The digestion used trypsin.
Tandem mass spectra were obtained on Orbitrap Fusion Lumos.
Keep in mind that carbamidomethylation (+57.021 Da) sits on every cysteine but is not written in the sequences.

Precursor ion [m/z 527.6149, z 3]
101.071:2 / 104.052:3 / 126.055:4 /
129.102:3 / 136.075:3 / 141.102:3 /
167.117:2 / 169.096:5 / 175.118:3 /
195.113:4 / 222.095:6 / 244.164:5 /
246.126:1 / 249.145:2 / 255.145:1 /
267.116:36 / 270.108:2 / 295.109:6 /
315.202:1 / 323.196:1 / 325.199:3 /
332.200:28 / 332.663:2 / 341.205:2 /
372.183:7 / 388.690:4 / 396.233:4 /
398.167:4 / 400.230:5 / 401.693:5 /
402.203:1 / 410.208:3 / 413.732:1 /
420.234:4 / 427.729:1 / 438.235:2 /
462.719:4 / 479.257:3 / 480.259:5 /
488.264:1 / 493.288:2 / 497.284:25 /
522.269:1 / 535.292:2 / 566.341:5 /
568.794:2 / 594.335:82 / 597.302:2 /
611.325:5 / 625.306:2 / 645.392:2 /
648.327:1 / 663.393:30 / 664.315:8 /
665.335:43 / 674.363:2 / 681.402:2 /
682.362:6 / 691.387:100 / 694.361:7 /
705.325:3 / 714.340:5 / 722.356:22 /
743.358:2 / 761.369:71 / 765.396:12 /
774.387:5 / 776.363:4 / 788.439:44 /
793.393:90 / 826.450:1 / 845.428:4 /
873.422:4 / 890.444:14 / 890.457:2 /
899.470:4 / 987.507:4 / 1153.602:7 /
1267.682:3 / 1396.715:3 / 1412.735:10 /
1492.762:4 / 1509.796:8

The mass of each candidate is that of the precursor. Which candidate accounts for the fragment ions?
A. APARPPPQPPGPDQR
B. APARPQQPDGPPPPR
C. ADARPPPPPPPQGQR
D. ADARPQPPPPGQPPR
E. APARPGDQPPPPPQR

Option E: APARPGDQPPPPPQR.

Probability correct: 99%
Explained peaks: {"immonium Q": 101.071, "a2": 141.102, "int PP-CO": 167.117, "b2": 169.096, "y1": 175.118, "int PP": 195.113, "y4²⁺": 249.145, "int PGD": 270.108, "int PAR": 325.199, "b8-NH3²⁺": 388.690, "b4": 396.233, "int PGDQ": 398.167, "y3": 400.230, "y4-NH3": 480.259, "b5": 493.288, "y4": 497.284, "y5": 594.335, "b7": 665.335, "y6-NH3": 674.363, "y6": 691.387, "a8": 765.396, "b8-NH3": 776.363, "y7": 788.439, "b8": 793.393, "b9-NH3": 873.422, "b9": 890.444, "y8-NH3": 899.470, "b10": 987.507, "y13": 1412.735, "y14-NH3": 1492.762, "y14": 1509.796}